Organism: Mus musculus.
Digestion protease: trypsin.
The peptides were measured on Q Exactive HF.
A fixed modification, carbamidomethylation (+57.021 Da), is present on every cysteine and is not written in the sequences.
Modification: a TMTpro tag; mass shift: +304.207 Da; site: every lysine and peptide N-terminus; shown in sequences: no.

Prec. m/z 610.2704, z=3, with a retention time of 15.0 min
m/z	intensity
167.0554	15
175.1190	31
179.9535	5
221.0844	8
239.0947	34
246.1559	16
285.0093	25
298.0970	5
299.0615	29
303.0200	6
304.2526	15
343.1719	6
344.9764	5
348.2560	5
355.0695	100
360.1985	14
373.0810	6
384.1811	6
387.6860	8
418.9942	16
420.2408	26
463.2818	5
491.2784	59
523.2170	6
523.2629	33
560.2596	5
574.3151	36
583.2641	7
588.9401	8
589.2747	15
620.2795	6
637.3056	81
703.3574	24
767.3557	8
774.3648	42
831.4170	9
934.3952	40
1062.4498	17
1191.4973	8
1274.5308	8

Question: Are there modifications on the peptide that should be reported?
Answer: Yes, the peptide has oxidation on M3.

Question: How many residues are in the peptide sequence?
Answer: The peptide has 12 residues.

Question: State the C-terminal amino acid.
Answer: Arginine (R)

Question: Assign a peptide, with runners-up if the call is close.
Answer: DAM(ox)EQCHNYNAR, probability 99%

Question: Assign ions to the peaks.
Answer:
* 175.1190 = y1
* 246.1559 = y2
* 360.1985 = y3
* 523.2629 = y4
* 637.3056 = y5
* 774.3648 = y6
* 387.6860 = y6^2
* 934.3952 = y7
* 1062.4498 = y8
* 1191.4973 = y9
* 420.2408 = b1
* 491.2784 = b2
* 767.3557 = b4
* 343.1719 = y3-17
* 620.2795 = y5-17
* 523.2170 = y8-17^2
* 1274.5308 = y10-64
* 574.3151 = b3-64
* 703.3574 = b4-64
* 831.4170 = b5-64
* 463.2818 = a2
* 588.9401 = parent-64^3
* 298.0970 = internal CH
* 589.2747 = parent-64^3+i

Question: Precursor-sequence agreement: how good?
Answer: Theoretical m/z 610.2724; mass error -3.2 ppm.